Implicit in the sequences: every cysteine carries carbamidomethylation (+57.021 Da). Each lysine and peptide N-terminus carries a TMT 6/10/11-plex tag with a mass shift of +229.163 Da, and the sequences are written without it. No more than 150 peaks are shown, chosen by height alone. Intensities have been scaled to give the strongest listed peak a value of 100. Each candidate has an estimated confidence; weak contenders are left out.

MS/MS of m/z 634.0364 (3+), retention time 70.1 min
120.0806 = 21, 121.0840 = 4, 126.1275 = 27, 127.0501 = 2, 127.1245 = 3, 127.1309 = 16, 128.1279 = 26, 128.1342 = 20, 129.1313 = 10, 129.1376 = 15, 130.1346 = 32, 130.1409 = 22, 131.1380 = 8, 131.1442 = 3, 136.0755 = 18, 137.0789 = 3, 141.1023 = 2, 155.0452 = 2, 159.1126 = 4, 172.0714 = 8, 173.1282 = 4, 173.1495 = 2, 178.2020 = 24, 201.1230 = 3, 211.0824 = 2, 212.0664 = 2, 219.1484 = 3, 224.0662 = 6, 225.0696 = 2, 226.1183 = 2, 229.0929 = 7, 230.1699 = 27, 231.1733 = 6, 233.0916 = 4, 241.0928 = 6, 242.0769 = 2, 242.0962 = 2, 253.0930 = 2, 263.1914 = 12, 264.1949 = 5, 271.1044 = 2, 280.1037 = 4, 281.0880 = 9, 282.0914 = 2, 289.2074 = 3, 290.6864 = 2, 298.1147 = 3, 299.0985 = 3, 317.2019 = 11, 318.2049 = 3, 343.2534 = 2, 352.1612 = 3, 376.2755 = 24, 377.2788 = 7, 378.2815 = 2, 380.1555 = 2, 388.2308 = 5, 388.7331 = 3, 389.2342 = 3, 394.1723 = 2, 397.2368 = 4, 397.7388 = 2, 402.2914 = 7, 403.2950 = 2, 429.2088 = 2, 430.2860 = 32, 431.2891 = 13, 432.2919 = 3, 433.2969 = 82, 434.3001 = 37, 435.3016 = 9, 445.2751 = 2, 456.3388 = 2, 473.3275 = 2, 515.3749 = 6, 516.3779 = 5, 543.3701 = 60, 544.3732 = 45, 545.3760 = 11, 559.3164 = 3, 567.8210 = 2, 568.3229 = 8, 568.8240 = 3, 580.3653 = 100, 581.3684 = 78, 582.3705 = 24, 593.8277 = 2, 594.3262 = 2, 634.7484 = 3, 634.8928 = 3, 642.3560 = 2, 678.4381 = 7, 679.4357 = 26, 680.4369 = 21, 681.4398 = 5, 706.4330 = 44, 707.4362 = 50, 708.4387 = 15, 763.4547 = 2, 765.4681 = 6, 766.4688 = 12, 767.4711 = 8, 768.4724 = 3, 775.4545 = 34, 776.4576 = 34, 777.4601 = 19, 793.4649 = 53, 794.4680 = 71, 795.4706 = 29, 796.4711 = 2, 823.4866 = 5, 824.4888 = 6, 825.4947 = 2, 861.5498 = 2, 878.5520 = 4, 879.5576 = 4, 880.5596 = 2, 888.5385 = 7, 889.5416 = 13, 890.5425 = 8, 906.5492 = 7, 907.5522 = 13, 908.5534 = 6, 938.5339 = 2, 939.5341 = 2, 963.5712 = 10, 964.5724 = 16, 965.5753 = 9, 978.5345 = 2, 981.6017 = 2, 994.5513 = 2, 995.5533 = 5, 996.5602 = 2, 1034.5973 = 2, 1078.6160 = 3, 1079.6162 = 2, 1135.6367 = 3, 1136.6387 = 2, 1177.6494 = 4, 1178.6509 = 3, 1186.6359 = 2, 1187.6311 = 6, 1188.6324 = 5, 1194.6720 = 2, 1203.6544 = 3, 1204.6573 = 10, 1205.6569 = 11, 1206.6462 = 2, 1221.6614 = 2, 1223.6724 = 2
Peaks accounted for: {"376.2755": "y1 +K", "433.2969": "y2 +G", "580.3653": "y3 +F", "290.6864": "y3++", "679.4357": "y4 +V", "766.4688": "y5 +S", "823.4866": "y6 +G", "994.5513": "y8 +GN", "1194.6720": "y10 +SI", "317.2019": "b1 +S", "430.2860": "b2 +L", "543.3701": "b3 +L", "706.4330": "b4 +Y", "793.4649": "b5 +S", "906.5492": "b6 +I", "963.5712": "b7 +G", "1221.6614": "b10 +NGS", "1177.6494": "y10-NH3", "775.4545": "b5-H2O", "888.5385": "b6-H2O", "1203.6544": "b10-H2O", "289.2074": "a1", "402.2914": "a2", "515.3749": "a3", "678.4381": "a4", "765.4681": "a5", "878.5520": "a6", "172.0714": "internal GN", "173.1282": "internal SI-CO", "201.1230": "internal SI", "229.0929": "internal GNG", "120.0806": "immonium F", "136.0755": "immonium Y", "230.1699": "cleaved tag", "126.1275": "reporter", "127.1245": "reporter", "127.1309": "reporter", "128.1279": "reporter", "128.1342": "reporter", "129.1313": "reporter", "129.1376": "reporter", "130.1346": "reporter", "130.1409": "reporter", "131.1380": "reporter", "131.1442": "reporter", "121.0840": "immonium F iso1", "137.0789": "immonium Y iso1", "231.1733": "cleaved tag iso1", "318.2049": "b1 iso1", "377.2788": "y1 iso1", "378.2815": "y1 iso2", "403.2950": "a2 iso1", "431.2891": "b2 iso1", "432.2919": "b2 iso2", "434.3001": "y2 iso1", "435.3016": "y2 iso2", "544.3732": "b3 iso1", "545.3760": "b3 iso2", "581.3684": "y3 iso1", "582.3705": "y3 iso2", "680.4369": "y4 iso1", "681.4398": "y4 iso2", "767.4711": "y5 iso1", "768.4724": "y5 iso2", "776.4576": "b5-H2O iso1", "777.4601": "b5-H2O iso2", "1178.6509": "y10-NH3 iso1"}
Proposed sequence: SLLYSIGNGSVFGK
Confidence: 99%
PTMs: only the fixed ones; Cleavages seen: 13 of 13; Organism: Mus musculus; Observed mass: 1899.087 Da; Cleavage: one end was not made by the enzyme; Stretches of unproven order: none

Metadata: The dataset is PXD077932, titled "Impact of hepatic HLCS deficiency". Organism: Mus musculus. Sample conditions: run type: fraction series; material: liver; genotype: Hlcs floxed; time: 24 h fasted; tmt mix: eGFP-injected control and iCre-injected Hlcs liver knockout; fraction: 24. Digestion enzyme: trypsin. For these measurements the instrument was Orbitrap Fusion Lumos and fragmentation was done by HCD.